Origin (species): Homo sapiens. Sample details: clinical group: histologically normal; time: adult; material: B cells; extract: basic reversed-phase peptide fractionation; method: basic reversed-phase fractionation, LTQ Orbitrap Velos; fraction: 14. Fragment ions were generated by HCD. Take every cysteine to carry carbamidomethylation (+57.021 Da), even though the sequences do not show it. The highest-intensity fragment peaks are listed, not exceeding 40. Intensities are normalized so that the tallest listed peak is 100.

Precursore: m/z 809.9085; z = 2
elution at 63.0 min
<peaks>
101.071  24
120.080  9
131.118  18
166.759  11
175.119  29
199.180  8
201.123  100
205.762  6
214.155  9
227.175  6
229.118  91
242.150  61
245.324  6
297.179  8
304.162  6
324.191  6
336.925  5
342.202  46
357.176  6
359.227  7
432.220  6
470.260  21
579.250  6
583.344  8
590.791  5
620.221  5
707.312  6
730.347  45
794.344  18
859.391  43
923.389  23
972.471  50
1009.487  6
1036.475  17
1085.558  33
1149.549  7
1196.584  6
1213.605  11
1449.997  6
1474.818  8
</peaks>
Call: DLLQLLESQM(+15.99)QER - high
Modified residues: oxidation on M10; Elemental formula: C67H115N19O25S; Monoisotopic mass: 1617.8032 Da; From protein: NADPH oxidase 2 (CYBB, P04839); Residues: 456-468; Neutral mass: 1617.802 Da; Residues whose order the peaks leave open: D1-L2
Fragment matches: immonium Q = 101.071 | y1 = 175.119 | LL-CO internal = 199.180 | a2 = 201.123 | LQ-CO internal = 214.155 | LL internal = 227.175 | b2 = 229.118 | LQ internal = 242.150 | y2 = 304.162 | b3-H2O = 324.191 | b3 = 342.202 | y3 = 432.220 | b4 = 470.260 | y4 = 579.250 | b5 = 583.344 | y5 = 707.312 | y6-CH4SO = 730.347 | y6 = 794.344 | y7-CH4SO = 859.391 | y7 = 923.389 | y8-CH4SO = 972.471 | y8 = 1036.475 | y9-CH4SO = 1085.558 | y9 = 1149.549